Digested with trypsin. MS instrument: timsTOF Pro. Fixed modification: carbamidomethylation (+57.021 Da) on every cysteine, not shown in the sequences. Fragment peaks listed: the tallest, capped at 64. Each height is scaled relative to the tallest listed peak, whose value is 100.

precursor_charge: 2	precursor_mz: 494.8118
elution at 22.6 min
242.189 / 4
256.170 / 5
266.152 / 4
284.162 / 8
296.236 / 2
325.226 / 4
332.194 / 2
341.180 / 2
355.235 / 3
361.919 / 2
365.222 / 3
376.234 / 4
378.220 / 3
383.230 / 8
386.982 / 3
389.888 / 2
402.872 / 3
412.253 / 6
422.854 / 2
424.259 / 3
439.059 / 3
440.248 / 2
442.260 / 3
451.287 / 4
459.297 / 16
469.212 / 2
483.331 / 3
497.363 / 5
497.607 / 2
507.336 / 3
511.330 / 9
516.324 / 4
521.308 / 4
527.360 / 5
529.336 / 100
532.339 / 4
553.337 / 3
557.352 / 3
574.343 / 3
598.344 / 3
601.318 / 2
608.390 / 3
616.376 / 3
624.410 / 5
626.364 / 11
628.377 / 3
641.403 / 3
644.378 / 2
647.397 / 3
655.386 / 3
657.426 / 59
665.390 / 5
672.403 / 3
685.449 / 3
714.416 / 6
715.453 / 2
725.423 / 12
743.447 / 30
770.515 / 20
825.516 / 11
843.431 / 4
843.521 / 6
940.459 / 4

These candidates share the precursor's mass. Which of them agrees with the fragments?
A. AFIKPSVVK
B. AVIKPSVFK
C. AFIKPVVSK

Answer: A (AFIKPSVVK). b and y ion matches: 8 for A, 1 for B and 6 for C.

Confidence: 99%
Peak labels: 242.189 IK internal | 256.170 y5-H2O^2 | 266.152 PSV-H2O internal | 284.162 PSV internal | 332.194 b3 | 383.230 PSVV internal | 412.253 KPSV internal | 459.297 y8^2 | 511.330 y5-H2O | 529.336 y5 | 557.352 b5 | 626.364 b6-H2O | 644.378 b6 | 657.426 y6 | 715.453 a7 | 743.447 b7 | 770.515 y7